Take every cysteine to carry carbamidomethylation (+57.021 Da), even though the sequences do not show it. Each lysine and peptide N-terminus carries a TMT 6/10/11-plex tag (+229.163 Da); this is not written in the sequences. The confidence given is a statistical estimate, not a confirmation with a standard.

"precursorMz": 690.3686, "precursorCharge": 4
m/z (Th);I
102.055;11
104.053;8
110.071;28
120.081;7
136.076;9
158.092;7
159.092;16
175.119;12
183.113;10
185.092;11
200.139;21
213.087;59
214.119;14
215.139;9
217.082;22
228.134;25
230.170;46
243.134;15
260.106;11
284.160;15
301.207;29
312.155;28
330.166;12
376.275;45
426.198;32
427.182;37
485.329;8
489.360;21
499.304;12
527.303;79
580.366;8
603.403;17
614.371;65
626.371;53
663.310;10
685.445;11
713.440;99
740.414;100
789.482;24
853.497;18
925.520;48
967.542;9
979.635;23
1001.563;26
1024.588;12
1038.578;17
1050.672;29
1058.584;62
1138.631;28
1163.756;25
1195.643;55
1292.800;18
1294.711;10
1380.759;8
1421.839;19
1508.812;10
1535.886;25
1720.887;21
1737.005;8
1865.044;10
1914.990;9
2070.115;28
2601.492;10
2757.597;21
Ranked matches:
1. APEVNLNAPDVDVHGPDWNLK - almost certain
Calculated mass: 2757.4492 Da
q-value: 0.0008
Precursor neutral mass: 2757.445 Da
Order taken from the database: P2-E3, P9-D10, V11-D12, P16-D17
Assignments: y1 376.275, y2 489.360, y3 603.403, y4 789.482, y6 1001.563, y7 1058.584, y8 1195.643, y9 1294.711, y11 1508.812, y13 1720.887, b1 301.207, b3 527.303, b4 626.371, b5 740.414, b6 853.497, b7 967.542, b8 1038.578, a3 499.304, internal-PD-CO 185.092, internal-NL-CO 200.139, internal-PD 213.087, internal-VN 214.119, internal-NL 228.134, internal-PDV 312.155, internal-PDVD 427.182, internal-PDVDVH 663.310, E immonium 102.055, H immonium 110.071, W immonium 159.092, tag ion 230.170

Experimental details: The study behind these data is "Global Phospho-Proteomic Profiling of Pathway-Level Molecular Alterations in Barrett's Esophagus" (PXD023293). The sample analysed here came from Homo sapiens. Proteins were digested with trypsin. The mass spectrometer used for acquisition was Q Exactive HF-X. Processing: isotope clusters collapsed and converted to charge 1; other peaks left as measured.